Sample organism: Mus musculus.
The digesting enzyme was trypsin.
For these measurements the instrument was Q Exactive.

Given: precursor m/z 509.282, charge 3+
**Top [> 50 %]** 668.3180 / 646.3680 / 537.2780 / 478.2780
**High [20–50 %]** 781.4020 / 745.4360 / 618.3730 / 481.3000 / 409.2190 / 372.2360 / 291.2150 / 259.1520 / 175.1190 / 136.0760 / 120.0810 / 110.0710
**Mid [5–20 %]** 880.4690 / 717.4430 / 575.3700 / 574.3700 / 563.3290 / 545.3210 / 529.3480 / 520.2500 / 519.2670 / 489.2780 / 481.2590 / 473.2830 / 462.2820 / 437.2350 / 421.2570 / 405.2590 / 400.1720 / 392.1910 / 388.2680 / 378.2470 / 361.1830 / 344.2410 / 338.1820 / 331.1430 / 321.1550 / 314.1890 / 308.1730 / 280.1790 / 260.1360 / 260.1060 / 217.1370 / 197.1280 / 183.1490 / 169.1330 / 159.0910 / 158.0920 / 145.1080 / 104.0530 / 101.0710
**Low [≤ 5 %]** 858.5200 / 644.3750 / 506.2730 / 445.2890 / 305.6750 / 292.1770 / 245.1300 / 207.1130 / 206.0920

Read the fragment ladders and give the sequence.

In neutral form, the 3+ precursor at m/z 509.282 has a mass of 1524.824 Da.

Reading the y ions from the C-terminus, with water plus a proton (19.018) as the start:
y1 175.1190: +156.1012 = R
y2 338.1820: +163.0630 = Y
y3 409.2190: +71.0370 = A
y4 537.2780: +128.0590 = Q
y5 668.3180: +131.0400 = M
y6 781.4020: +113.0840 = L/I
y7 880.4690: +99.0670 = V
Remaining mass between the last y ion and MH+: 645.36 = an unresolved gap

Beginning at a proton (1.007), read the b ions from the N-terminus:
b1 308.1730: +307.1657 = Y with the terminal +144.10
b2 421.2570: +113.0840 = L/I
b3 478.2780: +57.0210 = G
b5 646.3680: +168.0900 = a mass that would fit A + P
b6 745.4360: +99.0680 = V
b7 858.5200: +113.0840 = L/I

From these steps alone: (itraq4)-YLG<168.0900>VLMQAYR. Any L could be I.

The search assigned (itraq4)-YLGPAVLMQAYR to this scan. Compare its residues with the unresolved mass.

168.0900 = PA (calculated 168.090)
The whole peptide comes to 1524.824 Da, against 1524.824 measured.

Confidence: 99%
Identified fragments:
ion	m/z
Q immonium	101.0710
M immonium	104.0530
Y immonium	136.0760
intact tag	145.1080
y1-NH3	158.0920
y1	175.1190
int(LM-CO)	217.1370
int(LM)	245.1300
int(MQ)	260.1060
a1	280.1790
b1	308.1730
y2-NH3	321.1550
int(MQA)	331.1430
y2	338.1820
y3-NH3	392.1910
y3	409.2190
b2	421.2570
b3	478.2780
y4-H2O	519.2670
y4-NH3	520.2500
y4	537.2780
a5	618.3730
b5	646.3680
y5	668.3180
a6	717.4430
b6	745.4360
y6	781.4020
b7	858.5200
y7	880.4690